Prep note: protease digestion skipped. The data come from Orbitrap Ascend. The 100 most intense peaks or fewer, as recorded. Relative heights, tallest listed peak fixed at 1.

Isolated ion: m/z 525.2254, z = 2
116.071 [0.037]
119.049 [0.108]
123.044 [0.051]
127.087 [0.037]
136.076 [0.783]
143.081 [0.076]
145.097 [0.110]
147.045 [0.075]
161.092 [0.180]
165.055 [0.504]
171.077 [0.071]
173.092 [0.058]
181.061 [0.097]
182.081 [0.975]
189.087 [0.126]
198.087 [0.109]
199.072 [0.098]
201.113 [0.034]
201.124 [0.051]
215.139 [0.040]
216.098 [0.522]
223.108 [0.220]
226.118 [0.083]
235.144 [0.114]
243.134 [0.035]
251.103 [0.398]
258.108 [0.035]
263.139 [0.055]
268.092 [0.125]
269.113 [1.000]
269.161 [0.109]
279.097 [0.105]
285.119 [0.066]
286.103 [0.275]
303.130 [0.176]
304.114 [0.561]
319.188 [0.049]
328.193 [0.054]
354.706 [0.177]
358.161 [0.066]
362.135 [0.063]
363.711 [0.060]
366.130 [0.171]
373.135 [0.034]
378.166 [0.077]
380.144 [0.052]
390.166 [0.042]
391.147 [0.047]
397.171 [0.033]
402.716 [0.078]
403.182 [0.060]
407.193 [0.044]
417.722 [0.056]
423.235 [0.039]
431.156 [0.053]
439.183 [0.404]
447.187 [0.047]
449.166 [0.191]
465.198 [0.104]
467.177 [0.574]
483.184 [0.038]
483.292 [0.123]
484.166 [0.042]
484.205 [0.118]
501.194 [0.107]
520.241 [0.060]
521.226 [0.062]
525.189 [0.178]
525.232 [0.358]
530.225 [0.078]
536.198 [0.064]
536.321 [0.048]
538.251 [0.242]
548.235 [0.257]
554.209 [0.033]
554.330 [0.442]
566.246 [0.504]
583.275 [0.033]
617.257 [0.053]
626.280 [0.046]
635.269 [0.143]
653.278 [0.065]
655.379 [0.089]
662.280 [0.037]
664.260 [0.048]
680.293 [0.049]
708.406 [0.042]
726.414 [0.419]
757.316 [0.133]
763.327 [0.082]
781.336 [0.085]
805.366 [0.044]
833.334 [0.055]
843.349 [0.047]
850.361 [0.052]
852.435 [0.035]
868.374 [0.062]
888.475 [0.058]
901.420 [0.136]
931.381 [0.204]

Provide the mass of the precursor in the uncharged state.
1048.436 Da; that is (m/z − 1.00728) times 2.

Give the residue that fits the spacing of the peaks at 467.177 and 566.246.
The peaks are 99.069 apart, matching valine (V) with residue mass 99.068.

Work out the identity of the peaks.
Y immonium (136.076) | a2 (161.092) | b2-H2O (171.077) | y1 (182.081) | b2 (189.087) | internal SQ-H2O (198.087) | internal SQ (216.098) | internal YV-CO (235.144) | y2-H2O (251.103) | internal YV (263.139) | y2 (269.113) | internal DY (279.097) | internal SQS-H2O (285.119) | b3-H2O (286.103) | internal SQS (303.130) | b3 (304.114) | internal SDY (366.130) | internal DYV (378.166) | y3-NH3 (380.144) | y3 (397.171) | a4 (439.183) | b4-H2O (449.166) | internal SDYV (465.198) | b4 (467.177) | y4 (484.205) | a5 (538.251) | b5-H2O (548.235) | b5 (566.246) | y5 (583.275) | b6-H2O (635.269) | b6 (653.278) | b7-H2O (763.327) | b7 (781.336) | y7-H2O (843.349) | b8-H2O (850.361) | b8 (868.374)

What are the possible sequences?
TSDYVSQSY
Estimated confidence: 0.99

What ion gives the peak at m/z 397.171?
At m/z 397.171: y3, corresponding to the last 3 residues (QSY), charge 1+.

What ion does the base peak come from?
The peak at m/z 269.113 belongs to y2, i.e. the last 2 residues (SY), charge 1+.